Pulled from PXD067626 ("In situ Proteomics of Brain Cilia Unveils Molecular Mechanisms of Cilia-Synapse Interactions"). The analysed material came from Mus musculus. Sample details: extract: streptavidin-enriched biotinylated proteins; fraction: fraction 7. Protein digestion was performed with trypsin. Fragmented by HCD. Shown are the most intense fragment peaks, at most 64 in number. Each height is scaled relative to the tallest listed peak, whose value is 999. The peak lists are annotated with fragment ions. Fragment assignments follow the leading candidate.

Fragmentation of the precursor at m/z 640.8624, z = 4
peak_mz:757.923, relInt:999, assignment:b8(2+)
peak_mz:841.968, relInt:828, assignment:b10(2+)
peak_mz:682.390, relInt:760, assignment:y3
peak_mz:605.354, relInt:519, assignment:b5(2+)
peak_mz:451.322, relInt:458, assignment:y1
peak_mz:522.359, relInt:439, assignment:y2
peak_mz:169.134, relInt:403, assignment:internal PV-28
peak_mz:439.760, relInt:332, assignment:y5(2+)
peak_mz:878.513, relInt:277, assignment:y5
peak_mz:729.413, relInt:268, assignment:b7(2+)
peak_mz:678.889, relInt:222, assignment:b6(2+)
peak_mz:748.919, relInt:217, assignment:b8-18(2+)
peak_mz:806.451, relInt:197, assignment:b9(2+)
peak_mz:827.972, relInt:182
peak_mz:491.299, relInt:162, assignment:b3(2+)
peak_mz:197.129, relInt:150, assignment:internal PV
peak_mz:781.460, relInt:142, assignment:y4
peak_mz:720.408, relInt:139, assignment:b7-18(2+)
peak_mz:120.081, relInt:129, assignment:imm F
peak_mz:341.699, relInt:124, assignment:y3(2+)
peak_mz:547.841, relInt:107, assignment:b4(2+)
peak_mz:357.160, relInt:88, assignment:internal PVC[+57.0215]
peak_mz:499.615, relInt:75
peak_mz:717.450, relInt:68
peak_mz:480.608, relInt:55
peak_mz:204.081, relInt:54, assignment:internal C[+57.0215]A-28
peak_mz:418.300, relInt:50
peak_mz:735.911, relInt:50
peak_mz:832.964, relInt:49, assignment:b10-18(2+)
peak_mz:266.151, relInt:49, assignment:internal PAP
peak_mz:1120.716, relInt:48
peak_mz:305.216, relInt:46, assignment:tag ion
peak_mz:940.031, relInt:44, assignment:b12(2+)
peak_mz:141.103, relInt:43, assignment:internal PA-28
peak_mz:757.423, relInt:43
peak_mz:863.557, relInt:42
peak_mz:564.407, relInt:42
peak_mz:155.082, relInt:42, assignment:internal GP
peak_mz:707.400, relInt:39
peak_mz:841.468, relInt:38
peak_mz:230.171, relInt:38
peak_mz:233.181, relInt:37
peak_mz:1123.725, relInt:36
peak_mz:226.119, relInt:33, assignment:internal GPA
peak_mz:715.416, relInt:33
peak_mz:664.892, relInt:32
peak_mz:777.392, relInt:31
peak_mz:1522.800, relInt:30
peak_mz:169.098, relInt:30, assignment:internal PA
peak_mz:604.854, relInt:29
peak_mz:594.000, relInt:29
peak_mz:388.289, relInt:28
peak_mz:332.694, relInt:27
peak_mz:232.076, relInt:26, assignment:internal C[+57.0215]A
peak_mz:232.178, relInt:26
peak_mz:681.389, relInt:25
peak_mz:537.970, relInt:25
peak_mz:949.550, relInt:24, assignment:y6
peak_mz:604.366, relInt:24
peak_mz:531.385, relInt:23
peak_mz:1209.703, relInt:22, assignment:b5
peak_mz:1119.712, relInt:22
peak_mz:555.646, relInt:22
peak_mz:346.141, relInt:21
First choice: [+304.2071]-K[+304.2071]EDIDFTGPAPVC[+57.0215]AK[+304.2071]
Estimated confidence: almost certain, 99%
Elemental formula: C96[13C]21H189N21[15N]6O33S | Monoisotopic mass: 2559.4188 Da | Precursor mass error: +0.6 ppm | Explained intensity: 85% | Bond coverage: 12 of 14 | Taxon: Mus musculus | Observed mass: 2559.420 Da | Residues whose order the peaks leave open: K1-D3